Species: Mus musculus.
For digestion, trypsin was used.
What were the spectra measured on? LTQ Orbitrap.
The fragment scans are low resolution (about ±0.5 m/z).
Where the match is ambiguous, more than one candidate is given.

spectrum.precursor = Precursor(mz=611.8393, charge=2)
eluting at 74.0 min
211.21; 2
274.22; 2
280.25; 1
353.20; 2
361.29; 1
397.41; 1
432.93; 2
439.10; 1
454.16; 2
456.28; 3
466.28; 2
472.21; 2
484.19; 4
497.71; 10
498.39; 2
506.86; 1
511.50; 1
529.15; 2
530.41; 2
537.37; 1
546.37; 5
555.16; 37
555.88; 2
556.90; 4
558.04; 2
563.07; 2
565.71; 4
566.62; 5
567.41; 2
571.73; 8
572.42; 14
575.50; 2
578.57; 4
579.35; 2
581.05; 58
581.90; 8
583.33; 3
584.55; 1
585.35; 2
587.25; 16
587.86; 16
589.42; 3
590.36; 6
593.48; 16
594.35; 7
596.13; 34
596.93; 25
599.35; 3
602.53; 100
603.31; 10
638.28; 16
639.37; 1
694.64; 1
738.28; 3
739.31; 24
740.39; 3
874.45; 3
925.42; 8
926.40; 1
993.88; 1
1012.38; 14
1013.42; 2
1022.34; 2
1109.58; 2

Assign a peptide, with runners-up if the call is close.
IPSWTGPGFVR[Label:13C(6)], 99%

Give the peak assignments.
456.28 = a4 | 497.71 = y9-H2O(2+) | 555.16 = y10(2+) | 581.05 = y5 | 581.90 = y5+i | 602.53 = p-H2O(2+) | 638.28 = y6 | 639.37 = y6+i | 739.31 = y7 or b7 | 1012.38 = y9 | 1013.42 = y9+i | 1109.58 = y10